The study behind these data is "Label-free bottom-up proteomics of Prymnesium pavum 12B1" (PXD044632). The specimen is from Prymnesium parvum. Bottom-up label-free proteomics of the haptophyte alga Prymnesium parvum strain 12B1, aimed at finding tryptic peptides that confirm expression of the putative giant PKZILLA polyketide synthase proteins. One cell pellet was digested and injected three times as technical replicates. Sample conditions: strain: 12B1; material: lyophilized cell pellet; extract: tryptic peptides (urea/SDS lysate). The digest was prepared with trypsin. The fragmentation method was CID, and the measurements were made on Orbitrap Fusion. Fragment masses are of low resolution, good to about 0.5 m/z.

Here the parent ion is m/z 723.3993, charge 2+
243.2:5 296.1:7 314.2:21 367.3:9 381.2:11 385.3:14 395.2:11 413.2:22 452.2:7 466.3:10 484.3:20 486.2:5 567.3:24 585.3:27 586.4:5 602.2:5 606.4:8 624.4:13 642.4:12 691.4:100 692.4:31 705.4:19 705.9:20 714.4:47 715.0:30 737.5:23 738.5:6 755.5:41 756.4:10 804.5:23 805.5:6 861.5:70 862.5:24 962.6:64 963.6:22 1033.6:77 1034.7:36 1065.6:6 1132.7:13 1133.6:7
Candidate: ELAVATGLPAAASFK (99%)
Modified residues: none
Elemental formula: C66H108N16O20
Intensity explained: 89%
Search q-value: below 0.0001
Protein: MGS-like domain-containing protein (AB1Y20_021362, A0AB34JLV3)
Location: 254-268
Matched peaks: {"b2": 243.2, "b3-H2O": 296.1, "b3": 314.2, "y3": 381.2, "a4": 385.3, "b4-H2O": 395.2, "b4": 413.2, "y4": 452.2, "b5-H2O": 466.3, "b5": 484.3, "b6-H2O": 567.3, "b6": 585.3, "b6 isotope": 586.4, "y13^2+": 602.2, "b7-H2O": 624.4, "b7": 642.4, "y7": 691.4, "y7 isotope": 692.4, "p-H2O^2+": 714.4, "b8-H2O": 737.5, "b8": 755.5, "b8 isotope": 756.4, "y8": 804.5, "y8 isotope": 805.5, "y9": 861.5, "y9 isotope": 862.5, "y10": 962.6, "y10 isotope": 963.6, "y11": 1033.6, "y11 isotope": 1034.7, "b12": 1065.6, "y12": 1132.7, "y12 isotope": 1133.6}